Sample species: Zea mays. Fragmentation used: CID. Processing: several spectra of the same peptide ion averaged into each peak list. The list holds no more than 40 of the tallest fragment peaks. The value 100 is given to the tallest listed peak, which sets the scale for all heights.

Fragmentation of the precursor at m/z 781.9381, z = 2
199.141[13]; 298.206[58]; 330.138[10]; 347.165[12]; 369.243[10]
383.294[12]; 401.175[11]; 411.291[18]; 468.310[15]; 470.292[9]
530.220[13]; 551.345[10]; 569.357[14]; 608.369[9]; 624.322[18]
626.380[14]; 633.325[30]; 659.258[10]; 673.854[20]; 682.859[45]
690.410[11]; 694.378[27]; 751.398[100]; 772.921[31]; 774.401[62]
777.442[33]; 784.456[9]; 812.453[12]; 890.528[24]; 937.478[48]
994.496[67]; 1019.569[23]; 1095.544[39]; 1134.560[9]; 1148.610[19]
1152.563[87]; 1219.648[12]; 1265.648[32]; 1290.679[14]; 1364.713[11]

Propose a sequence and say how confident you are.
{"VVVLGTGWGGTTFLR": "99%"}

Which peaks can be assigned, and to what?
y6 694.38; y7 751.40; y8 937.48; y9 994.50; y10 1095.54; y11 1152.56; y12 1265.65; y12(2+) 633.33; y13 1364.71; y13(2+) 682.86; b2 199.14; b3 298.21; b4 411.29; b5 468.31; b6 569.36; b7 626.38; b8 812.45; y11-H2O 1134.56; y12-H2O(2+) 624.32; y13-H2O(2+) 673.85; b6-H2O 551.35; b7-H2O 608.37; a4 383.29; a8 784.46; prec-H2O(2+) 772.92; int(VVLG) 369.24

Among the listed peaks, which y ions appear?
y6, y7, y8, y9, y10, y11, y12 and y13.

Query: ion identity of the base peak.
You are looking at y7 at m/z 751.398, which corresponds to the last 7 residues (GGTTFLR), charge 1+.

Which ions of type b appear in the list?
b2, b3, b4, b5, b6, b7 and b8.

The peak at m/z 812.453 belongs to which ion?
Identity of m/z 812.453: b8 - the first 8 residues (VVVLGTGW), charge 1+.